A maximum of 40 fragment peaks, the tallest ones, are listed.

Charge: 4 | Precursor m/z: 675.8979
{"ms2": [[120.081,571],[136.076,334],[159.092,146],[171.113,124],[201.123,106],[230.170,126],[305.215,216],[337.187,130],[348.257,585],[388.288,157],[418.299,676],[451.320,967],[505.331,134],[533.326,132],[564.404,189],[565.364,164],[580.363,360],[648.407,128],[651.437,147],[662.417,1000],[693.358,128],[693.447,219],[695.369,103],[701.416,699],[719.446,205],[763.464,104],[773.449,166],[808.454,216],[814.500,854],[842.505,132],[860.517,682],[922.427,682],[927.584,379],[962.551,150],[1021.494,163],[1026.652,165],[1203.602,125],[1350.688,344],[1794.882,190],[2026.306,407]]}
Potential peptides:
* (+304.21)-IPEGILVDSDGLITIPTPNK(+304.21) - 0.99
Mods: a TMTpro tag on the N-terminus and a TMTpro tag on K20
Chemical formula: C110[13C]14H208N24[15N]4O37
Calculated mass: 2699.5606 Da
Precursor mass error: +0.7 ppm
Intensity explained: 49%
Protein's organism: Rattus norvegicus
Measured neutral mass: 2699.562 Da
Fragment assignments:
451.320: y1
565.364: y2
662.417: y3
763.464: y4
860.517: y5
418.299: b1
701.416: b4
814.500: b5
927.584: b6
1026.652: b7
842.505: y5-H2O
171.113: internal GI
305.215: whole tag

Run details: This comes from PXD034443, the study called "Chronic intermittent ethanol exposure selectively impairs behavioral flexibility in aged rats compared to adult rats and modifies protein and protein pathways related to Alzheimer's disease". The sample was obtained from Rattus norvegicus. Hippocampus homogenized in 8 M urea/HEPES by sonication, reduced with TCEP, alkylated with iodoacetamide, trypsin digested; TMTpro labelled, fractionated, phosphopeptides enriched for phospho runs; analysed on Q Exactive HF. Sample details: material: hippocampus; time: aged (70 weeks old at start); tmt mix: ethanol gavage and water gavage rats; fraction: 6. Peptides were generated by digestion with trypsin. The instrument was Q Exactive HF.